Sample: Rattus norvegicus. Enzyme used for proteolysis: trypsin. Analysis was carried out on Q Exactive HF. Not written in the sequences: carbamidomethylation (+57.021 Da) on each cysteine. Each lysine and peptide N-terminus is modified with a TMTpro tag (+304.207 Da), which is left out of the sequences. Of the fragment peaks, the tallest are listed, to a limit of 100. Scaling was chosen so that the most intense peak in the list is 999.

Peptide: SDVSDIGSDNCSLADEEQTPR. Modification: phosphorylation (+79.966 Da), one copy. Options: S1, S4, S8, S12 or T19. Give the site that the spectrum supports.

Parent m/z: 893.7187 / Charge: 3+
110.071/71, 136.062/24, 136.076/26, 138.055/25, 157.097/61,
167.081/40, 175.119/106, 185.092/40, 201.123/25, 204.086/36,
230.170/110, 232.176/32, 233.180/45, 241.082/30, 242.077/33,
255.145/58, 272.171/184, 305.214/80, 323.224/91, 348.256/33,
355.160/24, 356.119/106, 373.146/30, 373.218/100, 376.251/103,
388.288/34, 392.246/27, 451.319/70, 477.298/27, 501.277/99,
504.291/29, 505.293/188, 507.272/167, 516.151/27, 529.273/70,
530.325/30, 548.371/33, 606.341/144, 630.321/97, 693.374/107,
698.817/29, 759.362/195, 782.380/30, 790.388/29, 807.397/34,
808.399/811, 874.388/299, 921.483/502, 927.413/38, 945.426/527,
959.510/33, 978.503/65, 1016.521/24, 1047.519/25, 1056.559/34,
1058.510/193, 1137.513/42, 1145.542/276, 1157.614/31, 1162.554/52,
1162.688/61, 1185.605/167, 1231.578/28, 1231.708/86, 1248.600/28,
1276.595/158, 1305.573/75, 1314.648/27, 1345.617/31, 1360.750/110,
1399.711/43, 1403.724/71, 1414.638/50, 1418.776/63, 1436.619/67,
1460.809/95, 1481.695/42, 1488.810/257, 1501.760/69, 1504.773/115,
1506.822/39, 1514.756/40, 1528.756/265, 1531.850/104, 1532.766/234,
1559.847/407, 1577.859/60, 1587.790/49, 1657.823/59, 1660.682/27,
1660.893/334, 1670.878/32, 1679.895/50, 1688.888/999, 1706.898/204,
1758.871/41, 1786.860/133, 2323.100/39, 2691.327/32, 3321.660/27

The modified site is S8, giving SDVSDIGS[Phospho]DNCSLADEEQTPR. It is S8, and not S4, that fits b4+ at 693.374, b5+ at 808.399 and b6+ at 921.483. The ions y10+ at 1145.542 and y11+ at 1305.573 fit S8 and not S12. On the basis of b2+ at 507.272, b5+ at 808.399 and b6+ at 921.483, the site that fits is S8, not S1.

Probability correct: 0.99
Annotated peaks: y1+ = 175.119; y2+ = 272.171; y3+ = 373.218; y4+ = 501.277; y5+ = 630.321; y6+ = 759.362; y7+ = 874.388; y8+ = 945.426; y9+ = 1058.510; y10+ = 1145.542; y11+ = 1305.573; b1+ = 392.246; b2+ = 507.272; b3+ = 606.341; b4+ = 693.374; b5+ = 808.399; b6+ = 921.483; b7+ = 978.503; y2-NH3+ = 255.145; y8-H2O+ = 927.413; y15-H3PO4+ = 1660.682; b5-H2O+ = 790.388; b8-H3PO4+ = 1047.519; b9-H3PO4+ = 1162.554; b10-H3PO4+ = 1276.595; b11-H3PO4+ = 1436.619; internal SL = 201.123; tag ion = 305.214